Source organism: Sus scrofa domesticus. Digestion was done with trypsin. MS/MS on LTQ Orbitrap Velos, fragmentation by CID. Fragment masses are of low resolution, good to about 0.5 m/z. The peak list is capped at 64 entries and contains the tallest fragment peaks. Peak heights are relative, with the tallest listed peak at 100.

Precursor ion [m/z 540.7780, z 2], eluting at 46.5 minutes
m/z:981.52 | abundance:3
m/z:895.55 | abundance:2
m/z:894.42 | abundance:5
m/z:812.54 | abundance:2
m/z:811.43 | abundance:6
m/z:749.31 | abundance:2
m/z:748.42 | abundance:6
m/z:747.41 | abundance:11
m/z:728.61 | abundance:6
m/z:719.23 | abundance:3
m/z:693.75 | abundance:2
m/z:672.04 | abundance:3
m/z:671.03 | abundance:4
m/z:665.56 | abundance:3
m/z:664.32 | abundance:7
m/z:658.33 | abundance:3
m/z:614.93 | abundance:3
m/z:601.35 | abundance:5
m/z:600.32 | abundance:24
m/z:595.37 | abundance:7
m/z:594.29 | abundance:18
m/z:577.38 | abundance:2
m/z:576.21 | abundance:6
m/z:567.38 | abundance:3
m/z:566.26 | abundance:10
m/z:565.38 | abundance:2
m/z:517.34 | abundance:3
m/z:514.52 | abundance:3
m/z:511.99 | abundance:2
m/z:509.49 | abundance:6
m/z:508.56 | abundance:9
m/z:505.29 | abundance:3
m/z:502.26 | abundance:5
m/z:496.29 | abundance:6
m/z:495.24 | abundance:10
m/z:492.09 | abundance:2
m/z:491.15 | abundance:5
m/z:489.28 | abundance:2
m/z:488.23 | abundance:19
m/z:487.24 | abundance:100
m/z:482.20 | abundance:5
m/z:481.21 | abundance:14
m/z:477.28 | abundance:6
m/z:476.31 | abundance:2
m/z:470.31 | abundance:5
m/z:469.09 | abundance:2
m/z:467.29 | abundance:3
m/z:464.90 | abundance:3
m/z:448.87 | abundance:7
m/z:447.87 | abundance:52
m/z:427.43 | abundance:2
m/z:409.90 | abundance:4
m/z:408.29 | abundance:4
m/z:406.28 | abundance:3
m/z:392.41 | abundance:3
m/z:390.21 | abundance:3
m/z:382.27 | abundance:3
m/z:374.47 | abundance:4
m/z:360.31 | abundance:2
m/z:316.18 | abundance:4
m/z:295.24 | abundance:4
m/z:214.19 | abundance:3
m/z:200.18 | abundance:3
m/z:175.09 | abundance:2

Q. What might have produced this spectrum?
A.
* VSFM[+15.9949]IPTNR (99%)

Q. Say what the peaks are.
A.
175.09 → y1
316.18 → b3-H2O
390.21 → y3
447.87 → y7++
470.31 → y4-NH3
481.21 → b4
482.20 → b4 M+1
487.24 → y4
488.23 → y4 M+1
566.26 → a5
576.21 → b5-H2O
577.38 → b5-H2O M+1
594.29 → b5
595.37 → b5 M+1
600.32 → y5
601.35 → y5 M+1
747.41 → y6
748.42 → y6 M+1
894.42 → y7
895.55 → y7 M+1
981.52 → y8